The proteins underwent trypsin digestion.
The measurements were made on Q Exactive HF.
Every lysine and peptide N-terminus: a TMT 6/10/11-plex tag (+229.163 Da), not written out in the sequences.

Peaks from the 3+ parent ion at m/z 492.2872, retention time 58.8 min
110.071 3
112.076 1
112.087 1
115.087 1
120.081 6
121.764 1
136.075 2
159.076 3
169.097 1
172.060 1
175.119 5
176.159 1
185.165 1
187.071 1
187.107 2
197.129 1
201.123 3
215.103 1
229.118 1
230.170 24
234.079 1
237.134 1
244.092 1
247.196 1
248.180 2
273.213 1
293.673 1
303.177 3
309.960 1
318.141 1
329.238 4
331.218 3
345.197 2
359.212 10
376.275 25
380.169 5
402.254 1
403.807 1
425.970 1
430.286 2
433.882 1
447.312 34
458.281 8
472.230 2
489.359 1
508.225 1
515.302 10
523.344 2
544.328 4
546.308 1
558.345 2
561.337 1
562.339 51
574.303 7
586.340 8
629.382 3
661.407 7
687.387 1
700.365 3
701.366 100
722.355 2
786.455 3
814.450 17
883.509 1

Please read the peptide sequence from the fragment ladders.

The 3+ precursor ion, m/z 492.2872, has neutral mass 1473.840 Da.

y ladder, read from the C-terminal end, beginning with water plus a proton (19.018):
y1 376.275: +357.257 = K(+229.16)
y2 447.312: +71.037 = A
y3 562.339: +115.027 = D
y4 661.407: +99.068 = V
The gap from the last y ion to the whole peptide (MH+) is 813.44, which corresponds to a gap that this step does not resolve

From the N-terminus, the b series, with one proton (1.007) as its origin:
b1 359.212: +358.205 = E with the terminal +229.16
b2 458.281: +99.069 = V
b3 515.302: +57.021 = G
b4 586.340: +71.038 = A
b5 701.366: +115.026 = D
b6 814.450: +113.084 = L/I

The matched peptide is EVGADLVDAK, calculated mass 1473.844 Da. The masses do not tell L from I, so that choice is not read from the ladders.

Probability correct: 0.99
Labelled peaks: {"376.275": "y1", "447.312": "y2", "562.339": "y3", "661.407": "y4", "359.212": "b1", "458.281": "b2", "515.302": "b3", "586.340": "b4", "701.366": "b5", "814.450": "b6", "544.328": "y3-H2O", "331.218": "a1", "430.286": "a2", "558.345": "a4", "786.455": "a6", "159.076": "int. AD-CO", "187.071": "int. AD", "187.107": "int. VD-CO", "201.123": "int. DL-CO", "215.103": "int. VD", "229.118": "int. DL", "244.092": "int. GAD", "230.170": "tag ion"}